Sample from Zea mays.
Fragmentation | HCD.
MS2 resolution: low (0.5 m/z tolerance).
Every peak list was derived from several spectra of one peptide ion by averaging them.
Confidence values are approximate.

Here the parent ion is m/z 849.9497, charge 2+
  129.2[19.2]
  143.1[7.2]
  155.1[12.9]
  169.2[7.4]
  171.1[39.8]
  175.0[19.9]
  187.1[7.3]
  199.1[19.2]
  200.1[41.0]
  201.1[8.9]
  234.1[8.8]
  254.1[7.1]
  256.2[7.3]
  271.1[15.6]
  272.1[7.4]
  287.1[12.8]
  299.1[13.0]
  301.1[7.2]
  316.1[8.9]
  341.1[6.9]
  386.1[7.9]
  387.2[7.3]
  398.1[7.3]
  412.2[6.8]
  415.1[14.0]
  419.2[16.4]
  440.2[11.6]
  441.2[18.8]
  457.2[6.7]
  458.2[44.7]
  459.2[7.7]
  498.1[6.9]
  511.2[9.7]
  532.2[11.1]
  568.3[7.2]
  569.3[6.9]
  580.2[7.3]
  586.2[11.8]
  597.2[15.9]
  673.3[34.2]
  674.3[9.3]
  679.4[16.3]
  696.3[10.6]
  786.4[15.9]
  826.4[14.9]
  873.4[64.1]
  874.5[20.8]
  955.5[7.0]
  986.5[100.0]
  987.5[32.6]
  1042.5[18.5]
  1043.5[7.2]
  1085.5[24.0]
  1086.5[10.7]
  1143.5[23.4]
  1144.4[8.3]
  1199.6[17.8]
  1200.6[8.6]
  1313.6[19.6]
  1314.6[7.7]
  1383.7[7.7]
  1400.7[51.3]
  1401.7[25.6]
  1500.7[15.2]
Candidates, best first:
- GAAVSNNVISLSQPWR 99%
Mods: none
Chemical formula: C74H119N23O23
Theoretical neutral mass: 1697.8849 Da
Matched intensity: 66%
Bond coverage: 12 of 15
Order not fixed by the main ion series: G1-A2, S12-Q13, P14-W15
Annotated peaks: [(129.2, "b2"), (175.0, "y1"), (200.1, "b3"), (271.1, "a4"), (299.1, "b4"), (386.1, "b5"), (440.2, "y3-H2O"), (441.2, "y3-NH3"), (458.2, "y3"), (459.2, "y3 13C"), (568.3, "y4-H2O"), (586.2, "y4 or a7"), (597.2, "b7-NH3"), (673.3, "y5"), (674.3, "y5 13C"), (696.3, "b8-NH3"), (786.4, "y6"), (826.4, "b9"), (873.4, "y7"), (874.5, "y7 13C"), (986.5, "y8"), (987.5, "y8 13C"), (1085.5, "y9"), (1086.5, "y9 13C"), (1199.6, "y10"), (1200.6, "y10 13C"), (1313.6, "y11"), (1314.6, "y11 13C"), (1383.7, "y12-NH3"), (1400.7, "y12"), (1401.7, "y12 13C")]